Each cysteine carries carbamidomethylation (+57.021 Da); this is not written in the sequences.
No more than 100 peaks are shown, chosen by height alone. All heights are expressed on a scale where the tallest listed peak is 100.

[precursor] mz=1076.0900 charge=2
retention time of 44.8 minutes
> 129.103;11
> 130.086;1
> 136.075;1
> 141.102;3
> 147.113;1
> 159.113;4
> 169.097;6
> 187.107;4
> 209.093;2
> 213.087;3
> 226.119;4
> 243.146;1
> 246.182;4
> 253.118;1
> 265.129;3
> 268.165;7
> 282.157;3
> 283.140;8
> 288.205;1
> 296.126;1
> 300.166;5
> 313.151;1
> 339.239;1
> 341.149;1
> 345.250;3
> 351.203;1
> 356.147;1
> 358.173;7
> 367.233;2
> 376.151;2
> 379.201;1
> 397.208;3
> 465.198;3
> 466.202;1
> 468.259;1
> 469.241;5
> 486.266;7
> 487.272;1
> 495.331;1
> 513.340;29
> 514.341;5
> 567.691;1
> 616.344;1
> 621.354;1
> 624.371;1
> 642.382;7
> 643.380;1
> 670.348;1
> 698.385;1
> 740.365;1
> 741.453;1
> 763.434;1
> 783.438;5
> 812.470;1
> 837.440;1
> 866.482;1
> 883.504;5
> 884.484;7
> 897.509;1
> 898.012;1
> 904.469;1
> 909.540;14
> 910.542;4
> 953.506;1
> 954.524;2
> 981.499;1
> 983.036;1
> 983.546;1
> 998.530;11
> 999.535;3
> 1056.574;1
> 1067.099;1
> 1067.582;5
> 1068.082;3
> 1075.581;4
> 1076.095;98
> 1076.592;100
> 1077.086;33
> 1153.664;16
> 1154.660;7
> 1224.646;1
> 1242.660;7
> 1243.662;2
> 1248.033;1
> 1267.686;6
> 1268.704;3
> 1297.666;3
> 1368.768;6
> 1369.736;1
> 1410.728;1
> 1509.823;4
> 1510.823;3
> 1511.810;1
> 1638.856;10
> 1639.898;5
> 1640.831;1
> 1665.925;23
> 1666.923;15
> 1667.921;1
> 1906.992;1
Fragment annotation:
147.113 y1
246.182 y2
345.250 y3
513.340 y5
642.382 y6
741.453 y7
909.540 y9
1153.664 y11
1267.686 y12
1368.768 y13
1665.925 y16
897.509 y17^2
954.524 y18^2
983.036 y19^2
187.107 b2
358.173 b4
486.266 b5
670.348 b7
783.438 b8
884.484 b9
998.530 b10
1242.660 b12
1410.728 b14
1509.823 b15
1638.856 b16
953.506 b19^2
129.103 y1-H2O
130.086 y1-NH3
624.371 y6-H2O
169.097 b2-H2O
226.119 b3-H2O
341.149 b4-NH3
468.259 b5-H2O
469.241 b5-NH3
866.482 b9-H2O
981.499 b10-NH3
1224.646 b12-H2O
159.113 a2
1067.099 prec-H2O^2
1067.582 prec-NH3^2
1076.095 prec^2
243.146 NK internal
268.165 PAV internal
300.166 GNK internal
313.151 TNP internal
367.233 PAVV internal
397.208 PAVE internal
487.272 b5 iso1
514.341 y5 iso1
643.380 y6 iso1
898.012 y17^2 iso1
910.542 y9 iso1
983.546 y19^2 iso1
999.535 b10 iso1
1068.082 prec-NH3^2 iso1
1076.592 prec^2 iso1
1077.086 prec^2 iso2
1154.660 y11 iso1
1243.662 b12 iso1
1510.823 b15 iso1
1666.923 y16 iso1
1667.921 y16 iso2
Interpretation: SVGNKPSLTNPFPAVEPAVVK (prob. 99%)
Elemental formula: C98H159N25O29 | Precursor error: -3.8 ppm | Share of listed intensity explained: 88% | Cleavages seen: 15 of 20 | Neutral mass: 2150.165 Da | Order not shown by the fragments: S1-V2, P6-S7, P11-F12, P13-A14, P17-A18

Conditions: The specimen is from Homo sapiens. MS/MS fragmentation: HCD.